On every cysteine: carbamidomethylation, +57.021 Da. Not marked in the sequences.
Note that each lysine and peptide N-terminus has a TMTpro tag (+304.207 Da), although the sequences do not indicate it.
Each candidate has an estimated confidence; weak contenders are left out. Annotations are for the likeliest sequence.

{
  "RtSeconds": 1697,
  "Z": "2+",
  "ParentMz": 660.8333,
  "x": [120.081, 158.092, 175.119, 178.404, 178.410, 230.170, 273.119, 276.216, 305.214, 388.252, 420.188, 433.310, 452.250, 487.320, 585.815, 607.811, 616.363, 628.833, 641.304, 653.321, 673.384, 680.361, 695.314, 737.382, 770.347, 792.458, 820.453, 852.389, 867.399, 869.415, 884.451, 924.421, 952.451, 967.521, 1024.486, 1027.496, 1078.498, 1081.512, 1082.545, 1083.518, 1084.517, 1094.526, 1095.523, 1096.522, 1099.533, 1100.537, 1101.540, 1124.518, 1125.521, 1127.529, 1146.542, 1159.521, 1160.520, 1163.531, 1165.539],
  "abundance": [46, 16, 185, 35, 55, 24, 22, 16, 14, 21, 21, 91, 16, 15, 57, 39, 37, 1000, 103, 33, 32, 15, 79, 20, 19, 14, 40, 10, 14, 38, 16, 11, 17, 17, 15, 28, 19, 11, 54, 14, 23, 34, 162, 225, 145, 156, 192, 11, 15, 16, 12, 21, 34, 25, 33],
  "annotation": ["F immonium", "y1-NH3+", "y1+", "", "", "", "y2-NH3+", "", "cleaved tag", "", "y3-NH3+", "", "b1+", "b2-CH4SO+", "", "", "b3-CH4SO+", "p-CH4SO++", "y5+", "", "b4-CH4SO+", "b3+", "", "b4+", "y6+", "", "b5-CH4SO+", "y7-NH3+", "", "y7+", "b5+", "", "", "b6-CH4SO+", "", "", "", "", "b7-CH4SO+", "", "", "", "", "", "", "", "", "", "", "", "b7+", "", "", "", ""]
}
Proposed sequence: M(ox)VEGFFDR, probability 0.99
Mods: oxidation on M1 | Calculated monoisotopic mass: 1319.6505 Da | Bond coverage: 6 of 7 | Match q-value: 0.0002 | Precursor neutral mass: 1319.652 Da

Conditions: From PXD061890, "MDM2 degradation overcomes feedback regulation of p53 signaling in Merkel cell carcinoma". The sample is from Homo sapiens. Digestion: trypsin. Instrument: Orbitrap Fusion Lumos; fragmentation: HCD.